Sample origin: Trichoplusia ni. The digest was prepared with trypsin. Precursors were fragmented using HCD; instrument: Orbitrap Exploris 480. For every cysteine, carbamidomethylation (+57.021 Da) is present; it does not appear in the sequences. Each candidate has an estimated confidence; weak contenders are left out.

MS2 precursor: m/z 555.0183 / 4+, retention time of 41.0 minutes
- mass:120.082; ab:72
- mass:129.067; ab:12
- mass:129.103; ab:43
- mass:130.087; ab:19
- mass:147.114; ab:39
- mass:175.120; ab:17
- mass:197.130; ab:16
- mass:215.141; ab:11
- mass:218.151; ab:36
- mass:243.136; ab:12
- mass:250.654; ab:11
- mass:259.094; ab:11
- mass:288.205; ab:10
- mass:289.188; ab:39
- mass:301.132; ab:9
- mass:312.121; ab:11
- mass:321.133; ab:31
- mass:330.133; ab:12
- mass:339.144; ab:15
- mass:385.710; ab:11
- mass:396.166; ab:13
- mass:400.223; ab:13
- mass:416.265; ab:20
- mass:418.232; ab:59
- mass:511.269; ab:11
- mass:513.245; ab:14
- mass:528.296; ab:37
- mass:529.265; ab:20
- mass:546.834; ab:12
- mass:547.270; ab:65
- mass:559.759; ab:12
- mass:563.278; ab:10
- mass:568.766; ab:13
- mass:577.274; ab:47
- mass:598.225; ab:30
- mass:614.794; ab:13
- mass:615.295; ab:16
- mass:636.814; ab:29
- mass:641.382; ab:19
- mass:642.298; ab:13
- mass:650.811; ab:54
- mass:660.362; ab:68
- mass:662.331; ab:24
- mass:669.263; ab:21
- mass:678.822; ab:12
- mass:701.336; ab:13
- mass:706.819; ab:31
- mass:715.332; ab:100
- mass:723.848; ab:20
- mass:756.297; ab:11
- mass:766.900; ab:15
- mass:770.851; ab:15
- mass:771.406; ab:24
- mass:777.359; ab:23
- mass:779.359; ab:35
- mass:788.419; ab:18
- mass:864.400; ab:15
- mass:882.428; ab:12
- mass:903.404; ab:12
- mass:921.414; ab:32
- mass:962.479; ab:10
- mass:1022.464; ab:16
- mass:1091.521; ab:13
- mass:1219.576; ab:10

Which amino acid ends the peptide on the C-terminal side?
Lysine (K).

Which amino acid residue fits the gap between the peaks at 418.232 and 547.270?
The spacing comes out at 129.038. That corresponds to glutamate (E), residue mass 129.043.

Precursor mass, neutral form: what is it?
A neutral mass of 2216.044 Da follows from (m/z − 1.00728) × 4.

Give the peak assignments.
ion	m/z
F immonium	120.08
y1-H2O+	129.10
y1-NH3+	130.09
y1+	147.11
LE-CO internal	215.14
y2+	218.15
LE internal	243.14
EE internal	259.09
y3+	289.19
EEA-H2O internal	312.12
b3-H2O+	321.13
EEA internal	330.13
b3+	339.14
y7-H2O++	385.71
b4+	396.17
y4-H2O+	400.22
y4+	418.23
b10++	513.25
y5-H2O+	529.27
y5+	547.27
b11-NH3++	568.77
b11++	577.27
b6+	598.23
b12-NH3++	642.30
b12++	650.81
y6+	660.36
b7+	669.26
b13-NH3++	706.82
b13++	715.33
b8+	756.30
b14-NH3++	770.85
b14++	779.36
y7+	788.42

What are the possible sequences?
  SNHGSDASLRQFEQLEEAAK: 0.99

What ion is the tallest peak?
The peak at m/z 715.332 comes from b13++, that is, the first 13 residues (SNHGSDASLRQFE), charge 2+.

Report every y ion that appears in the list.
y1, y2, y3, y4, y5, y6 and y7.